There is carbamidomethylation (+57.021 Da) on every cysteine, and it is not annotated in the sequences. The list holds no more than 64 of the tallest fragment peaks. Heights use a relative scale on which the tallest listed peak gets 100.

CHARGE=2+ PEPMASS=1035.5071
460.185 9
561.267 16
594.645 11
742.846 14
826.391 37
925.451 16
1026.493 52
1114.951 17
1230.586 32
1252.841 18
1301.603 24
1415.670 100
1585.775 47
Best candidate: EINGAGINASFAVHQDVDGR (0.90)
Modified residues: none | Calculated monoisotopic mass: 2068.9926 Da | Intensity explained: 77% | Bonds covered: 6 of 19 | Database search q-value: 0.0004 | From protein: Ketol-acid reductoisomerase, chloroplastic (At3g58610, Q05758) | Position in protein: 261-280 | Order not fixed by the main ion series: E1-A5, G6-I7, N8-A9, S10-A12, H14-Q15, D16-R20
Matched peaks:
- y5, 561.267
- y7, 826.391
- y8, 925.451
- y11, 1230.586
- y13, 1415.670
- y15, 1585.775
- precursor-H2O^2, 1026.493

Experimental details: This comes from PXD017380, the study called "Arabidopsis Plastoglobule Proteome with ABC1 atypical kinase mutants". Species of origin: Arabidopsis thaliana. Recorded for this sample: strain: Col-0; time: 2.5 weeks growth; medium: soil, 16 hour photoperiod. Digestion was done with trypsin. MS instrument: Q Exactive.